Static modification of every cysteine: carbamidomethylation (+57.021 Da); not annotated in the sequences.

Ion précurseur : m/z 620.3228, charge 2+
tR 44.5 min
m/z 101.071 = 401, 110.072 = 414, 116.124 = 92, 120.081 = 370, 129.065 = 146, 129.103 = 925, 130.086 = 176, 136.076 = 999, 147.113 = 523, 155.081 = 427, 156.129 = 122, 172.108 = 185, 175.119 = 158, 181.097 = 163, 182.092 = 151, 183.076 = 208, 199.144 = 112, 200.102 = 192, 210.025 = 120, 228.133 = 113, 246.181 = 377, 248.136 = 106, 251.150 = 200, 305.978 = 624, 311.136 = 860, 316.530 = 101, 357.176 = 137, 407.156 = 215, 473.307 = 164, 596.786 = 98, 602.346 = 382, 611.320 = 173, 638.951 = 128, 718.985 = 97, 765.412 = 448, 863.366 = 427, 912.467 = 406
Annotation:
* 136.076 = imm. Y
* 129.103 = y1-H2O
* 311.136 = b3-NH3
* 147.113 = y1
* 765.412 = y6
* 863.366 = b7-H2O
* 101.071 = a1
* 602.346 = y5
* 246.181 = y2
* 120.081 = imm. F
* 407.156 = internal YEN
* 183.076 = b2-NH3
* 200.102 = b2
* 172.108 = a2
* 130.086 = y1-NH3
* 611.320 = p-H2O(2+)
* 473.307 = y4
* 182.092 = b2-H2O
* 357.176 = internal ENI
* 228.133 = internal NI
Hits:
1. QAQFYENIVK (99%)
Mods: none | Elemental formula: C57H86N14O17 | Calculated mass: 1238.6295 Da | Precursor mass error: +1.2 ppm | Explained intensity: 68% | Backbone bonds with an ion: 6 of 9 | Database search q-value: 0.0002 | Observed mass: 1238.631 Da | Order taken from the database: Q1-A2, Q3-F4, N7-I8

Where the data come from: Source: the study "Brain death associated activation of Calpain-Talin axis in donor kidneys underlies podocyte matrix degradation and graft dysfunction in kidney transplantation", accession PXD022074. Sample: Homo sapiens. Conditions of this sample: run type: fraction series; material: kidney cortex biopsy, pooled; fraction: gel slice 05. enzyme=trypsin. Spectrometer: Q Exactive HF.